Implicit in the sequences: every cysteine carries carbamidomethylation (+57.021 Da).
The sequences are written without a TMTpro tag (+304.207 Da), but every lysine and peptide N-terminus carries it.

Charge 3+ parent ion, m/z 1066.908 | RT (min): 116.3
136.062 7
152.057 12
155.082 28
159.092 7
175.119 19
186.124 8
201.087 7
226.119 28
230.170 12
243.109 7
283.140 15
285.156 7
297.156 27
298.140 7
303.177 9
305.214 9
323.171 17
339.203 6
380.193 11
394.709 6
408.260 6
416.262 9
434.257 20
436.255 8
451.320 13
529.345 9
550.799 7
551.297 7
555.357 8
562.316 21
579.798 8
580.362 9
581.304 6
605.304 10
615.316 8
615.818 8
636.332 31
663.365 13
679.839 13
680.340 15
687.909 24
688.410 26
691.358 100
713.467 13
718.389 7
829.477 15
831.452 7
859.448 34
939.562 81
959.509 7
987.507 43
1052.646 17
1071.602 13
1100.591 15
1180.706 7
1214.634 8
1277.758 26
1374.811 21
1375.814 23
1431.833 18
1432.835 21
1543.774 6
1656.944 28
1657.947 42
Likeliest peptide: EQEPAQLNGAAEPGAGPPQLPEALLLQR (0.99)
Modifications: only the fixed ones
Elemental formula: C134[13C]7H229N37[15N]2O45
Monoisotopic mass: 3197.7005 Da
Share of listed intensity explained: 81%
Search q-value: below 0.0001
Residues the ladder does not order: P4-A5, G9-E12, P13-A15, P21-E22, A23-L24
Peak annotations: 691.358: b3; 939.562: y8; 987.507: b6; 1657.947: y16+i; 859.448: b5; 636.332: internal PQLPEA; 155.082: internal PG; 226.119: internal PQ; 1656.944: y16; 297.156: internal PAQ; 1277.758: y11; 688.410: y12(2+)+i; 687.909: y12(2+); 1375.814: y12+i; 1432.835: y13+i; 562.316: b2; 1374.811: y12; 434.257: b1; 175.119: y1; 1431.833: y13; 1052.646: y9; 323.171: internal PPQ; 1100.591: b7; 283.140: internal PGAG; 713.467: y6; 663.365: a3; 380.193: internal GPPQ; 529.345: y4; 416.262: y3; 305.214: tag ion; 303.177: y2; 436.255: internal PPQL; 1214.634: b8; 201.087: internal AE; 959.509: a6; 243.109: internal NGA; 285.156: internal LNG; 1180.706: y10; 831.452: a5; 298.140: internal EPA; 339.203: internal PQL; 581.304: internal PAQLNG

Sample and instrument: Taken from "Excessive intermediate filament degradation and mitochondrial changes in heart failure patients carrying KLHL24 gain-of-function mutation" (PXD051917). This one is from Homo sapiens. The protease used was trypsin. The instrument was Orbitrap Exploris 480, and the fragmentation method was HCD.